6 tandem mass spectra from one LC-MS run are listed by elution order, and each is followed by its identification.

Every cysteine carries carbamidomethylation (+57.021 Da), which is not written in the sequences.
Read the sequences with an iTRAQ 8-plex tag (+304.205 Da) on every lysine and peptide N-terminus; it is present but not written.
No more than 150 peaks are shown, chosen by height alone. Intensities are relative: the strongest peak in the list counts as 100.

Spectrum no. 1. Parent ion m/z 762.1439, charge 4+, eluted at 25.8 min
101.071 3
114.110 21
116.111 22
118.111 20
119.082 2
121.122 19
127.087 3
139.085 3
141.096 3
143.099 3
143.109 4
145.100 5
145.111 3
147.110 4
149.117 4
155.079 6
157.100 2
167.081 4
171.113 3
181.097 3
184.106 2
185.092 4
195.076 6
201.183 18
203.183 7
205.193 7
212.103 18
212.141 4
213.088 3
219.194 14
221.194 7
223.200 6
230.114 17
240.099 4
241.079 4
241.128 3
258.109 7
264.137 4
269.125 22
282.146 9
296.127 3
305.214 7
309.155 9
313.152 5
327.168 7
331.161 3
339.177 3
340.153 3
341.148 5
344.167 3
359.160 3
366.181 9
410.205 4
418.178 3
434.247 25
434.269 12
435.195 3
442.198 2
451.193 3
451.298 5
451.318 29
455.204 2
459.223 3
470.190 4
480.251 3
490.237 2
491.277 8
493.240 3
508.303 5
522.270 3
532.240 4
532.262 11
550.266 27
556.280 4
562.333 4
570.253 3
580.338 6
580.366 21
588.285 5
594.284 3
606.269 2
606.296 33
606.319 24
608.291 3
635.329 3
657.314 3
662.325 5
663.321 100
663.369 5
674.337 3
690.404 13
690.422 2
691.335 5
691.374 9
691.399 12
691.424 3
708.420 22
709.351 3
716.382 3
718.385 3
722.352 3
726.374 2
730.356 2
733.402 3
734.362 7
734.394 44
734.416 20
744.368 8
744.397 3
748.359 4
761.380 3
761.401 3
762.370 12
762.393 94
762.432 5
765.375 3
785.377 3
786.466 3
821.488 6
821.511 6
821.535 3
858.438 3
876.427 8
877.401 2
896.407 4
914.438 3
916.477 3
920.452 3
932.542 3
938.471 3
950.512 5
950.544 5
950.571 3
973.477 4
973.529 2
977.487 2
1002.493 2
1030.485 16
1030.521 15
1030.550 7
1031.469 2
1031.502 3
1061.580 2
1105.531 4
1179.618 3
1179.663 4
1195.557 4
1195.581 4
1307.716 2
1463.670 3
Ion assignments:
451.318 → y1 +K
580.366 → y2 +E
708.420 → y3 +Q
821.511 → y4 +I
950.544 → y5 +E
1179.663 → y7 +TQ
1307.716 → y8 +Q
434.247 → b1 +E
491.277 → b2 +G
606.296 → b3 +D
663.321 → b4 +G
916.477 → b7 +VPG
973.477 → b8 +G
1030.521 → b9 +G
690.404 → y3-18
932.542 → y5-18
1061.580 → y6-17
588.285 → b3-18
744.368 → b5-18
635.329 → a4
212.103 → internal-PGG
264.137 → internal-PPS-18
269.125 → internal-PGGG
282.146 → internal-PPS
309.155 → internal-GGPP
313.152 → internal-TQT-18
327.168 → internal-PTQ
331.161 → internal-TQT
459.223 → internal-TQTQ
101.071 → immonium Q
305.214 → whole tag
114.110 → reporter
116.111 → reporter
118.111 → reporter
121.122 → reporter
Peptide call: EGDGVPGGGPPSPTQTQTQEIQEK - 99%

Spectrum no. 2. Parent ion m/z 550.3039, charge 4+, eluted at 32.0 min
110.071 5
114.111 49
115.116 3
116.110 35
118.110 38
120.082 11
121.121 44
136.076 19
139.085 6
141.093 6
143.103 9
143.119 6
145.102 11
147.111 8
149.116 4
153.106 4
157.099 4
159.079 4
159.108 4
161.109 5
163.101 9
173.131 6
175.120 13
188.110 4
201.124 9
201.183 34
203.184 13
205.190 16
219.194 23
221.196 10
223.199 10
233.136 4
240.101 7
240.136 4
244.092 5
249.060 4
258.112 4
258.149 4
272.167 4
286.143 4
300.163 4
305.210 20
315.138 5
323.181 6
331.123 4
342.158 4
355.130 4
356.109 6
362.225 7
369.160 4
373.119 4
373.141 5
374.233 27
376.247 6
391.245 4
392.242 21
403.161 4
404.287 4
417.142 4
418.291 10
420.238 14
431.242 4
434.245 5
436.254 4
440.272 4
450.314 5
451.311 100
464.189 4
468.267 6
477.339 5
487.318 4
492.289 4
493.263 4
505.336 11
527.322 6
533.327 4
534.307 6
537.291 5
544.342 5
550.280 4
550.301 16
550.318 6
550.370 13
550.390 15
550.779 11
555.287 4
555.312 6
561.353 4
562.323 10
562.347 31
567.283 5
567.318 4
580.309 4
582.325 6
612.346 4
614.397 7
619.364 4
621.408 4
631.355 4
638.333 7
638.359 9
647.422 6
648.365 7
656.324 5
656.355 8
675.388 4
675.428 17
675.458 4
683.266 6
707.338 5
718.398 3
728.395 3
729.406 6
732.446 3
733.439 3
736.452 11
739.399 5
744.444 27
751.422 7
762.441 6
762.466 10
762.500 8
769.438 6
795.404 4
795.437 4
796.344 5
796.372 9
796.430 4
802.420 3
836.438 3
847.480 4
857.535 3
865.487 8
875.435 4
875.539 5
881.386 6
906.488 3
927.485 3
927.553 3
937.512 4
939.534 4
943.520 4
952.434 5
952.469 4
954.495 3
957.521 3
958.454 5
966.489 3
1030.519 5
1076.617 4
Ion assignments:
451.311 → y1 +K
621.408 → y3 +AV
736.452 → y4 +D
865.487 → y5 +E
392.242 → b1 +S
505.336 → b2 +L
562.347 → b3 +G
675.428 → b4 +L
762.466 → b5 +S
875.539 → b6 +L
1076.617 → b9 +SGG
847.480 → y5-18
487.318 → b2-18
544.342 → b3-18
744.444 → b5-18
857.535 → b6-18
477.339 → a2
550.301 → parent^4
244.092 → internal-GGE
331.123 → internal-SGGE
305.210 → whole tag
114.111 → reporter
115.116 → reporter
116.110 → reporter
118.110 → reporter
121.121 → reporter
Peptide call: SLGLSLSGGEQEDAVK - 99%

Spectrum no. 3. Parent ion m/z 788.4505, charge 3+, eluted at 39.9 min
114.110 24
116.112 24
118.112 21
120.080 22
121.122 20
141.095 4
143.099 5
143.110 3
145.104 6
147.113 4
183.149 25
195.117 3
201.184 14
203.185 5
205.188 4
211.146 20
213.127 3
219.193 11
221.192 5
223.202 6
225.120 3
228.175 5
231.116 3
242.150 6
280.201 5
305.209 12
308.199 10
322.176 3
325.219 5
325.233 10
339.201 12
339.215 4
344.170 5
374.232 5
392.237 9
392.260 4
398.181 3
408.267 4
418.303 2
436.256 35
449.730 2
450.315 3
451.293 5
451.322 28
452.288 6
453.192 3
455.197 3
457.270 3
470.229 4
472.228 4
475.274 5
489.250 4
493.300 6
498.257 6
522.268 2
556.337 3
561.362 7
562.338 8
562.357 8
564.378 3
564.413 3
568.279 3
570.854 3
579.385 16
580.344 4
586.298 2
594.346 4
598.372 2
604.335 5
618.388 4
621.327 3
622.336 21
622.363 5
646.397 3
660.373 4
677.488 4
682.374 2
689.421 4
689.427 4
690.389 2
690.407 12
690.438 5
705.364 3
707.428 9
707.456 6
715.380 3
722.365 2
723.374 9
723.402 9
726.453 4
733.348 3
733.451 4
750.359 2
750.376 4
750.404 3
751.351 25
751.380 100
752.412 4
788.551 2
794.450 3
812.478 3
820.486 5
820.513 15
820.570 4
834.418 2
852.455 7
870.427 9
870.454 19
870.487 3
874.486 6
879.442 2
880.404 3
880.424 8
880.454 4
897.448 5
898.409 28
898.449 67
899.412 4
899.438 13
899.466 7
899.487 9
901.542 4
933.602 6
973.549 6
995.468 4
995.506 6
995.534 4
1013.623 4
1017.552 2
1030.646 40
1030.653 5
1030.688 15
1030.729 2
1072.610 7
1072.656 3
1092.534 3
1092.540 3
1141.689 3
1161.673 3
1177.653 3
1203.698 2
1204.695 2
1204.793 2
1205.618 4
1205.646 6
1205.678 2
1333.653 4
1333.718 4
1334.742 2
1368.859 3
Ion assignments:
451.322 → y1 +K
579.385 → y2 +Q
707.428 → y3 +Q
820.513 → y4 +L
933.602 → y5 +I
1030.653 → y6 +P
1368.859 → y9 +PLQ
733.451 → y10^2 +P
392.237 → b1 +S
493.300 → b2 +T
622.336 → b3 +E
751.380 → b4 +E
898.449 → b5 +F
995.506 → b6 +P
1092.540 → b7 +P
1205.646 → b8 +L
1333.718 → b9 +Q
562.357 → y2-17
689.427 → y3-18
690.407 → y3-17
1013.623 → y6-17
1141.689 → y7-17
475.274 → b2-18
604.335 → b3-18
880.424 → b5-18
594.346 → a3
870.454 → a5
308.199 → internal-PPL
339.201 → internal-PLQ
436.256 → internal-PPLQ
452.288 → internal-LQPI
580.344 → internal-PILQQ
646.397 → internal-PPLQPI
114.110 → reporter
116.112 → reporter
118.112 → reporter
121.122 → reporter
Peptide call: STEEFPPLQPILQQK - 99%

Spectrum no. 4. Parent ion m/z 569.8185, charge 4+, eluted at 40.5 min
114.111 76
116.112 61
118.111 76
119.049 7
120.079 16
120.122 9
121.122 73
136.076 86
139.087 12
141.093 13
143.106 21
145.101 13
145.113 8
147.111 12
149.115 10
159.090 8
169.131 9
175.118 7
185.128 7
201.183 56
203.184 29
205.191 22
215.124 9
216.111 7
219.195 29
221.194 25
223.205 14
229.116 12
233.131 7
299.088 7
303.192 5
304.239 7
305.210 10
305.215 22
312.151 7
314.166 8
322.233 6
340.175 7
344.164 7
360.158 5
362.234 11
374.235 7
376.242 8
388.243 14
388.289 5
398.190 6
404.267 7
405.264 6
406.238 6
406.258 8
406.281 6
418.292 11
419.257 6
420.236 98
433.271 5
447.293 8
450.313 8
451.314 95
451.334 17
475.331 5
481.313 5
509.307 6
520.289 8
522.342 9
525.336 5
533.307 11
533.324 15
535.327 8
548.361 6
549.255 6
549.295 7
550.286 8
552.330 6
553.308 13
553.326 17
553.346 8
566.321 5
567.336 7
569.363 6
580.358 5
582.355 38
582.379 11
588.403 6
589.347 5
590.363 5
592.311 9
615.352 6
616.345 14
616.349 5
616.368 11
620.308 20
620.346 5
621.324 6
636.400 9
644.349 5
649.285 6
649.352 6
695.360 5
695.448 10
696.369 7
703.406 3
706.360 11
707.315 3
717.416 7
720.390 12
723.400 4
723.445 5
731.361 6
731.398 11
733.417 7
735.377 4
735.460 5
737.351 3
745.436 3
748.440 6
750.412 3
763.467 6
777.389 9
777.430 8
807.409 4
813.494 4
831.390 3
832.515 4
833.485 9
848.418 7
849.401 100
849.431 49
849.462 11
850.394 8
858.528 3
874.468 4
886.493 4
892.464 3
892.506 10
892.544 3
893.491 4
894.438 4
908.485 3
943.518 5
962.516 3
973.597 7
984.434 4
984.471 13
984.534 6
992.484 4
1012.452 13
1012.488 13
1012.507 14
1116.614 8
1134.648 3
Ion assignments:
451.314 → y1 +K
636.400 → y3 +GQ
886.493 → y5 +YS
943.518 → y6 +G
406.258 → b1 +T
553.326 → b2 +F
763.467 → b4 +PL
892.506 → b5 +E
535.327 → b2-18
525.336 → a2
136.076 → immonium Y
305.210 → whole tag
114.111 → reporter
116.112 → reporter
118.111 → reporter
120.122 → reporter
121.122 → reporter
Peptide call: TFPLEVGSVVGYSGQK - 90%

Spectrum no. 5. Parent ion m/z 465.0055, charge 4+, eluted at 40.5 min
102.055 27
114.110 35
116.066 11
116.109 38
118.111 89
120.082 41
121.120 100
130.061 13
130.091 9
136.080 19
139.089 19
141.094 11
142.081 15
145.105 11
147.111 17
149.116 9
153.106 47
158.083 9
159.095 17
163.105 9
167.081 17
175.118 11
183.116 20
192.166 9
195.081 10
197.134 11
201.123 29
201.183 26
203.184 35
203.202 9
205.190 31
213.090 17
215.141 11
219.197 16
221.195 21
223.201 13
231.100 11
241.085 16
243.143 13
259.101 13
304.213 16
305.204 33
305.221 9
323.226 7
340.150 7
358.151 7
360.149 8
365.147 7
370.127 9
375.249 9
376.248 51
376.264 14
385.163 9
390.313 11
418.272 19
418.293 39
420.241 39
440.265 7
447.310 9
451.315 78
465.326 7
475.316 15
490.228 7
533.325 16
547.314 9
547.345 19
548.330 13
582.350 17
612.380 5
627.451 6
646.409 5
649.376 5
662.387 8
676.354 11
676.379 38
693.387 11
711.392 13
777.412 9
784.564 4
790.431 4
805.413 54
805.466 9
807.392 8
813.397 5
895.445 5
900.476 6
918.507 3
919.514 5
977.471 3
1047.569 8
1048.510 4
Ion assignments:
451.315 → y1 +K
582.350 → y2 +M
711.392 → y3 +E
418.293 → b1 +I
547.345 → b2 +E
676.379 → b3 +E
805.413 → b4 +E
918.507 → b5 +I
1047.569 → b6 +E
693.387 → y3-18
900.476 → b5-18
102.055 → immonium E
114.110 → reporter
116.109 → reporter
118.111 → reporter
121.120 → reporter
Peptide call: IEEEIEVEMK - 99%

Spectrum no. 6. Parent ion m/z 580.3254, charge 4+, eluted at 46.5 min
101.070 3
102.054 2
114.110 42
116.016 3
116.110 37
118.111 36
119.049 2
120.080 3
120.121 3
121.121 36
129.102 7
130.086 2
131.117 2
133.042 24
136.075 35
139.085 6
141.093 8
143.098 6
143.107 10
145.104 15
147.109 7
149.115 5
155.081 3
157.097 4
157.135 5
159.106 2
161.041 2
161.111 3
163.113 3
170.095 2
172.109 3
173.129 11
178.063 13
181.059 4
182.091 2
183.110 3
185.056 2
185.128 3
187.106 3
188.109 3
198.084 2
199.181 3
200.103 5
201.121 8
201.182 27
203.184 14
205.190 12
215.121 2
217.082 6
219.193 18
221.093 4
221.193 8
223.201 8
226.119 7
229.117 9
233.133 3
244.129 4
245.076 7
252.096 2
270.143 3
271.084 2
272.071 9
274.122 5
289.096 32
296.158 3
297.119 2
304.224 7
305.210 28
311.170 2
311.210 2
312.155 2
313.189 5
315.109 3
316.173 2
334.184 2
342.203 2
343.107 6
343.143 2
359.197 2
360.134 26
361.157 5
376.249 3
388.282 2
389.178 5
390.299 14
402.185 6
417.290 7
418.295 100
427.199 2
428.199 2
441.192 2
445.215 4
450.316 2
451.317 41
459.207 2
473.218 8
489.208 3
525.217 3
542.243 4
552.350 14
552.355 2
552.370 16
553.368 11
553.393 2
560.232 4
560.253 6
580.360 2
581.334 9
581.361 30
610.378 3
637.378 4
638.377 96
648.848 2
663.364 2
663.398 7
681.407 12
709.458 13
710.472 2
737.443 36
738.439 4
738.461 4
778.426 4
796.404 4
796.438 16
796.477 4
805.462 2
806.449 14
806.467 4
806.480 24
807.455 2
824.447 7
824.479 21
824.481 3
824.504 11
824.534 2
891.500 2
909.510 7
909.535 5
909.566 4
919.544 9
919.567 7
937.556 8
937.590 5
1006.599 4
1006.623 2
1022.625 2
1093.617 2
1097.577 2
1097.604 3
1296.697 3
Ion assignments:
451.317 → y1 +K
552.370 → y2 +T
681.407 → y3 +E
796.438 → y4 +D
909.510 → y5 +L
1093.617 → y7 +AI
418.295 → b1 +L
638.377 → b3 +YG
737.443 → b4 +V
824.481 → b5 +S
937.556 → b6 +L
1097.604 → b7 +C
1296.697 → b9 +QA
663.398 → y3-18
778.426 → y4-18
891.500 → y5-18
806.467 → b5-18
919.544 → b6-18
390.299 → a1
610.378 → a3
709.458 → a4
909.566 → a6
226.119 → internal-GVS-18
244.129 → internal-GVS
342.203 → internal-ILD
360.134 → internal-CQA
459.207 → internal-LDET
473.218 → internal-LCQA
489.208 → internal-SLCQ
101.070 → immonium Q
102.054 → immonium E
133.042 → immonium C(cam)
136.075 → immonium Y
305.210 → whole tag
114.110 → reporter
116.110 → reporter
118.111 → reporter
120.121 → reporter
121.121 → reporter
Peptide call: LYGVSLCQAILDETK - 99%

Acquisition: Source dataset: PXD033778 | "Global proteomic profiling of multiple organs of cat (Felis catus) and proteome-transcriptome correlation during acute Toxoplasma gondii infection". Material from Felis catus was analysed. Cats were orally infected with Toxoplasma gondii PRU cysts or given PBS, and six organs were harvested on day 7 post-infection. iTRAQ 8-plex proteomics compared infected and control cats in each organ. Recorded for this sample: time: 7 days post-infection. Digested with trypsin. Instrument: TripleTOF 5600.